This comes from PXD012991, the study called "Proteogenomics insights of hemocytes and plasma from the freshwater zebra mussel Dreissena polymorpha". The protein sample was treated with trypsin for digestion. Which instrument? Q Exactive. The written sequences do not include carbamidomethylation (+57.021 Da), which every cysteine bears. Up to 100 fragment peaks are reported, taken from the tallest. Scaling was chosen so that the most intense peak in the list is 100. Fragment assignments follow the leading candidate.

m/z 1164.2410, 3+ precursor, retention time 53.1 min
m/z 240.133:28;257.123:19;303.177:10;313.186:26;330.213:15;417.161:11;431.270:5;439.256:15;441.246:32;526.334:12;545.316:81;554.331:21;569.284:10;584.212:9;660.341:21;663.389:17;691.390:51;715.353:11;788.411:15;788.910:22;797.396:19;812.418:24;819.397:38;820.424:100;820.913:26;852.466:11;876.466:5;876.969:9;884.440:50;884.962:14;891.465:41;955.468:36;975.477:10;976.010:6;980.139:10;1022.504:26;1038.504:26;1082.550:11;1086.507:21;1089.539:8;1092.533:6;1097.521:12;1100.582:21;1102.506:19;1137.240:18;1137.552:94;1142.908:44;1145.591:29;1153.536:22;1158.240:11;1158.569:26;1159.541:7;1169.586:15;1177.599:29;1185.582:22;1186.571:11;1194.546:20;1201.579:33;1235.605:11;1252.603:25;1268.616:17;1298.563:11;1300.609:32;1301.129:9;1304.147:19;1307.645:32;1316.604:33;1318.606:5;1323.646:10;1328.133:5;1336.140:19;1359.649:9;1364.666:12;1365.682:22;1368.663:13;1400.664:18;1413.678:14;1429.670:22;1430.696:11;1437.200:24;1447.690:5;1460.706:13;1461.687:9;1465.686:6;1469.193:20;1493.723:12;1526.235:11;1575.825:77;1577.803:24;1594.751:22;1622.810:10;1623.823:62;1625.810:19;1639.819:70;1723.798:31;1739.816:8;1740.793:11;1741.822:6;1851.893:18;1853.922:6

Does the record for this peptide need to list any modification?
Yes, this peptide carries oxidation on M23.

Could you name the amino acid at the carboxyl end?
Arginine (R)

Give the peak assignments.
- 303.18: y_2 +QR
- 431.27: y_3 +K
- 545.32: y_4 +N
- 660.34: y_5 +D
- 797.40: y_6 +H
- 884.44: y_7 +S
- 955.47: y_8 +A
- 1102.51: y_9 +M(ox)
- 1201.58: y_10 +V
- 1316.60: y_11 +D
- 1429.67: y_12 +I
- 715.35: y_12^2+
- 1639.82: y_14 +PI
- 1092.53: y_19^2+
- 1177.60: y_21^2+ +GL
- 1300.61: y_23^2+ +MD
- 1336.14: y_24^2+ +A
- 1400.66: y_25^2+ +E
- 1469.19: y_26^2+ +H
- 313.19: b_3 +LAQ
- 441.25: b_4 +Q
- 554.33: b_5 +L
- 691.39: b_6 +H
- 820.42: b_7 +E
- 891.47: b_8 +A
- 1022.50: b_9 +M
- 1137.55: b_10 +D
- 1194.55: b_11 +G
- 1307.65: b_12 +L
- 1364.67: b_13 +G
- 1465.69: b_14 +T
- 1594.75: b_15 +E
- 1723.80: b_16 +E
- 1851.89: b_17 +K
- 1145.59: b_21^2+
- 1268.62: b_23^2+ +VM(ox)
- 1304.15: b_24^2+ +A
- 1038.50: y_9-CH4SO
- 1252.60: y_11-CH4SO
- 1365.68: y_12-CH4SO
- 1575.83: y_14-CH4SO
- 1622.81: y_14-NH3
- 1368.66: y_25-CH4SO^2+
- 1437.20: y_26-CH4SO^2+
- 1460.71: y_26-NH3^2+
- 1447.69: b_14-H2O
- 1186.57: b_22-NH3^2+
- 526.33: a_5
- 663.39: a_6
- 1142.91: p-CH4SO^3+
- 1158.24: p-H2O^3+
- 1158.57: p-NH3^3+
- 257.12: internal QQ
- 417.16: internal GTEE
- 439.26: internal PIID

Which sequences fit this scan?
LAQQLHEAMDGLGTEEKPIIDVM(ox)ASHDNKQR (prob. 99%)

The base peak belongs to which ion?
That peak, m/z 820.424, is b_7: the first 7 residues (LAQQLHE), charge 1+.

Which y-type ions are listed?
y2, y3, y4, y5, y6, y7, y8, y9, y10, y11, y12, y14, y19, y21, y23, y24, y25 and y26.

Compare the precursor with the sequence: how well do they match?
theoretical_mz=1164.2400; error=+0.9 ppm.

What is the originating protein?
Annexin (DPMN_098065, A0A9D4R6A9), residues 29 to 59; number of other genes with the same peptide: 1.